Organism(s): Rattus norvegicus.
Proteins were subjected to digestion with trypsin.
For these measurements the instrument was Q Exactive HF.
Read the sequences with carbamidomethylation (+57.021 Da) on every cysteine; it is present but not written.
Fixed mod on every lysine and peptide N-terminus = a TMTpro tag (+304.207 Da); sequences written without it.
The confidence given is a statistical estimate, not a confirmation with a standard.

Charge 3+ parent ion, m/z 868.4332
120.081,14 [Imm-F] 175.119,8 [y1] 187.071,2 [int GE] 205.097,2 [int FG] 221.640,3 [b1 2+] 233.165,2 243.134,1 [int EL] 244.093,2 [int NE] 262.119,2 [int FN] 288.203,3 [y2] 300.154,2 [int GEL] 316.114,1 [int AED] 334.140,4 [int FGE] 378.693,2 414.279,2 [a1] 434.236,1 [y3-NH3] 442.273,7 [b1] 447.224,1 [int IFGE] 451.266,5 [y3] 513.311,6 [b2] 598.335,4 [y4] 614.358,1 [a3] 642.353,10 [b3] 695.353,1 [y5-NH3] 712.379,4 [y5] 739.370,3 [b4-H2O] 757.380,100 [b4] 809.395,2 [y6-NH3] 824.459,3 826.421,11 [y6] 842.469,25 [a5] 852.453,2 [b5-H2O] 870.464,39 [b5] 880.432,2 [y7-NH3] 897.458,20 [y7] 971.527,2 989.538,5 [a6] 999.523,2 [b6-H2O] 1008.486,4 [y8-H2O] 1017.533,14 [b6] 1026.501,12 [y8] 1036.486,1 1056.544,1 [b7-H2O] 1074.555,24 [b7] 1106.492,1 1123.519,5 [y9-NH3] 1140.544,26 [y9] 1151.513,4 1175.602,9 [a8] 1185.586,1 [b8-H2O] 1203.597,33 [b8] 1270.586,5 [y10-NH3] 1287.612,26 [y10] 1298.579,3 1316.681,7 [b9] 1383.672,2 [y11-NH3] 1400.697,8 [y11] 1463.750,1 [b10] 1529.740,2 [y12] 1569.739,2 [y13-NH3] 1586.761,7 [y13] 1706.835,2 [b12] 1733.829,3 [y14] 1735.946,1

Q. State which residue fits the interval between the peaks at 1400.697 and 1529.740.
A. Gap 129.043: glutamate (E), residue mass 129.043.

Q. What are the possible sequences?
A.
#1 HAEDIFGELFNEANNFYIR: 99%